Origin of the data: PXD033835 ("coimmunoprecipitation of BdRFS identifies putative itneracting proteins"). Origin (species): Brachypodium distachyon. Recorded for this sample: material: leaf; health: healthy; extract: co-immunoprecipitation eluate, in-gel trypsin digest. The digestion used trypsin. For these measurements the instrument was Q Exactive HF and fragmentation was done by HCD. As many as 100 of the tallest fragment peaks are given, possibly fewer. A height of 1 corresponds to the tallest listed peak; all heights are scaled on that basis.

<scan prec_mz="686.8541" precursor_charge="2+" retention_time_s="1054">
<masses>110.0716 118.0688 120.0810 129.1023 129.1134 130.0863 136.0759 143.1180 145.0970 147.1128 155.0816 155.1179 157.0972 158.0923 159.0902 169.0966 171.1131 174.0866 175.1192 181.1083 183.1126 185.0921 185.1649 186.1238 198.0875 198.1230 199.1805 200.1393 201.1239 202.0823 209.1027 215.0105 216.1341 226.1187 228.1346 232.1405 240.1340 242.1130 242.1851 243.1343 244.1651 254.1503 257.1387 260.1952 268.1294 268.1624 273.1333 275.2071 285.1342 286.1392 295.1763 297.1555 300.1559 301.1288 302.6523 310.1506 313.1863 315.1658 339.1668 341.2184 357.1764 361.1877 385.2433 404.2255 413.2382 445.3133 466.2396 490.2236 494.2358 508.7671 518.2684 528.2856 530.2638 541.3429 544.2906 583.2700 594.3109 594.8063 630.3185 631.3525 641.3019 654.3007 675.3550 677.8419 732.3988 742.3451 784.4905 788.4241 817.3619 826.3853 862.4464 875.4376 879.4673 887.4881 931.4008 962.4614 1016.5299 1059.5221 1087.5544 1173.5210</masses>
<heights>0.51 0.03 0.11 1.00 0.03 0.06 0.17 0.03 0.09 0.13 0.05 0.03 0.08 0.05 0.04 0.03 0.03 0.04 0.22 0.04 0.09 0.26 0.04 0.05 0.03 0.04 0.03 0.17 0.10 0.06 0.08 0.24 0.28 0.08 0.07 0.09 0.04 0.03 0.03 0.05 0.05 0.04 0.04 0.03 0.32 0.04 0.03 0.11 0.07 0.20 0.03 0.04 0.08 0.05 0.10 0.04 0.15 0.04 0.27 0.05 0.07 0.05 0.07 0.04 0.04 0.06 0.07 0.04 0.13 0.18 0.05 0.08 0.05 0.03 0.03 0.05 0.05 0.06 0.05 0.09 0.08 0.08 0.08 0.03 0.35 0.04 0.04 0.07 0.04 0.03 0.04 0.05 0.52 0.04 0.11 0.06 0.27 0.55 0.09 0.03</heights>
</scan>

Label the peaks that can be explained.
175.1192 (y1+), 404.2255 (y4+), 518.2684 (y5+), 631.3525 (y6+), 732.3988 (y7+), 879.4673 (y8+), 1016.5299 (y9+), 508.7671 (y9++), 1087.5544 (y10+), 544.2906 (y10++), 594.8063 (y11++), 185.0921 (b2+), 286.1392 (b3+), 357.1764 (b4+), 494.2358 (b5+), 641.3019 (b6+), 742.3451 (b7+), 158.0923 (y1-NH3+), 862.4464 (y8-NH3+), 268.1294 (b3-H2O+), 339.1668 (b4-H2O+), 157.0972 (a2+), 466.2396 (a5+), 677.8419 (parent-H2O++), 181.1083 (AH-CO internal), 200.1393 (LN-CO internal), 209.1027 (AH internal), 228.1346 (LN internal), 257.1387 (HF-CO internal), 285.1342 (HF internal), 310.1506 (TAH internal), 110.0716 (imm. H), 120.0810 (imm. F), 129.1134 (imm. R)

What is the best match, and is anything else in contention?
[Acetyl]-AATAHFTLNTGAR
Posterior probability: 99%

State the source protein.
NADP-dependent oxidoreductase domain-containing protein (LOC100822521, I1HTD2), residues 2 to 14.

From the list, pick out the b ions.
b2, b3, b4, b5, b6 and b7.

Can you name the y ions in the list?
y1, y4, y5, y6, y7, y8, y9, y10 and y11.